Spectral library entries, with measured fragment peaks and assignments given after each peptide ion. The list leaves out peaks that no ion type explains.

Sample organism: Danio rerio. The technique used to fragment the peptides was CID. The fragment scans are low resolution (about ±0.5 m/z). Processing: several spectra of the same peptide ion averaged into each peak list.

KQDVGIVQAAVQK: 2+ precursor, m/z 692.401
257.2 17 b2
275.2 11 y2
354.2 12 b3-18
372.2 25 b3
374.2 11 y3
445.4 31 y4
454.2 11 b4-17
471.2 12 b4
516.4 24 y5
619.4 69 b12(2+) or y12-18(2+)
641.4 22 b6
644.4 32 y6
740.6 13 b7
743.4 77 y7
744.4 24 y7 13C
850.6 10 b8-18
856.6 19 y8
868.6 15 b8
869.4 10 b8 13C
913.6 100 y9
914.6 32 y9 13C
922.6 10 b9-17
1010.6 11 b10
1012.6 56 y10
1013.6 20 y10 13C
1109.6 25 b11
1127.8 41 y11
1128.8 33 y11 13C
1237.8 24 b12
1255.8 17 y12
1256.8 13 y12 13C
P(correct): 0.99

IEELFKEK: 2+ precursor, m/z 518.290
215.0 42 a2
243.0 45 b2
372.2 19 b3
373.2 4 b3 13C
386.2 8 y3-18
388.2 26 y6-18(2+)
404.2 9 y3
452.8 32 y7-18(2+)
461.8 10 y7(2+)
485.2 9 b4
486.4 4 b4 13C
551.4 34 y4
664.4 30 y5
665.4 11 y5 13C
793.4 100 y6
794.4 46 y6 13C
871.4 4 b7-18
904.4 6 y7-18
905.6 3 y7-18 13C
922.4 14 y7
923.4 5 y7 13C
P(correct): 0.99

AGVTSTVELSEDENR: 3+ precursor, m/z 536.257
289.2 22 y2
311.2 8 b4-18
329.2 16 b4
418.2 31 y3
419.4 8 y3 13C
420.8 7 b9-18(2+)
429.8 26 b9(2+)
473.2 42 b10(2+)
496.2 32 y8(2+)
499.2 6 b6-18
530.6 100 precursor-18(3+)
533.2 58 y4
545.8 7 y9(2+)
616.4 20 b7
617.4 10 b7 13C
639.8 18 y11(2+)
662.2 54 y5
663.2 18 y5 13C
745.4 40 b8
746.4 18 b8 13C
749.4 41 y6
858.4 31 b9
859.4 16 b9 13C
862.4 8 y7
P(correct): 0.99

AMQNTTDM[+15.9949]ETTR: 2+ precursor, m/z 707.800
276.2 10 y2
331.2 7 b3
377.4 8 y3
445.4 6 b4
506.4 11 y4
529.4 9 b5-17
546.2 9 b5
606.8 33 y10(2+)
629.2 5 b6-18
630.4 11 b6-17
647.4 9 b6
653.4 22 y5
654.4 11 y5 13C
698.8 100 precursor-18(2+)
744.4 9 b7-18
762.4 6 b7
768.4 30 y6
769.4 9 y6 13C
851.4 7 y7-18
869.4 38 y7
870.4 15 y7 13C
881.4 6 a8
952.6 7 y8-18
970.4 13 y8
971.6 10 y8 13C
1084.6 20 y9
1085.4 16 y9 13C
1195.6 6 y10-17
1240.6 8 b11
P(correct): 0.99

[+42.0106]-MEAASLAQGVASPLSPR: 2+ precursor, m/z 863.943
272.2 14 y2
359.4 32 y3
360.2 6 y3 13C
569.4 100 y5
570.4 26 y5 13C
656.4 54 y6
657.4 22 y6 13C
727.4 12 y7
844.4 7 b8
855.0 47 precursor-18(2+)
883.6 7 y9
901.4 11 b9
1000.6 27 b10
1001.4 15 b10 13C
1071.6 51 b11
1072.6 18 b11 13C
1158.6 64 b12
1159.6 39 b12 13C
1368.8 16 b14
1369.8 15 b14 13C
1455.8 17 b15
1456.8 8 b15 13C
P(correct): 0.99